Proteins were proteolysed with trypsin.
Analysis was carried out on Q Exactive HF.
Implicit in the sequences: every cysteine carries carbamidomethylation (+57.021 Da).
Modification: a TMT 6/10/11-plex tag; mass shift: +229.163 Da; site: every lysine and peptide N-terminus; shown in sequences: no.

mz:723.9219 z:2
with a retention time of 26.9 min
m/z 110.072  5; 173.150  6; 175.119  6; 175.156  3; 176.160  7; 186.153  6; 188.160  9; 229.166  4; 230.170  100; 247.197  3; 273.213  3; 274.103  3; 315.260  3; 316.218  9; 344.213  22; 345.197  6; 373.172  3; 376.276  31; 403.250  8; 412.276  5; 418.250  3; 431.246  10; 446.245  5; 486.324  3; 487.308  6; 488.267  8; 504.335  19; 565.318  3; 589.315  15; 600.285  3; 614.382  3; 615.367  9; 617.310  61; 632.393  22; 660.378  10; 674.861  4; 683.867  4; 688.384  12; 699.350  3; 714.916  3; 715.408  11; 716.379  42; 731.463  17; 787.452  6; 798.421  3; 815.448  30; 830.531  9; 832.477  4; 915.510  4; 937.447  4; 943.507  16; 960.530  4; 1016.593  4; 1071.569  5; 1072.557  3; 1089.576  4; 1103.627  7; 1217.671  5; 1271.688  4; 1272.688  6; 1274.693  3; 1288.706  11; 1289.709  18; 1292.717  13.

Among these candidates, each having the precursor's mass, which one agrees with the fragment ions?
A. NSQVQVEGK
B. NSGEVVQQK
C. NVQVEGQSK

B fits best. The matched b and y ions number 6 for A, 15 for B and 4 for C.

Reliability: 0.99
Peak assignments: 376.276 (y1), 504.335 (y2), 632.393 (y3), 731.463 (y4), 830.531 (y5), 1016.593 (y7), 1103.627 (y8), 344.213 (b1), 431.246 (b2), 488.267 (b3), 617.310 (b4), 716.379 (b5), 815.448 (b6), 943.507 (b7), 1071.569 (b8), 486.324 (y2-H2O), 487.308 (y2-NH3), 614.382 (y3-H2O), 615.367 (y3-NH3), 600.285 (b4-NH3), 699.350 (b5-NH3), 798.421 (b6-NH3), 316.218 (a1), 403.250 (a2), 589.315 (a4), 688.384 (a5), 787.452 (a6), 915.510 (a7), 714.916 (p-H2O++), 715.408 (p-NH3++), 274.103 (internal SGE), 373.172 (internal SGEV), 230.170 (intact tag)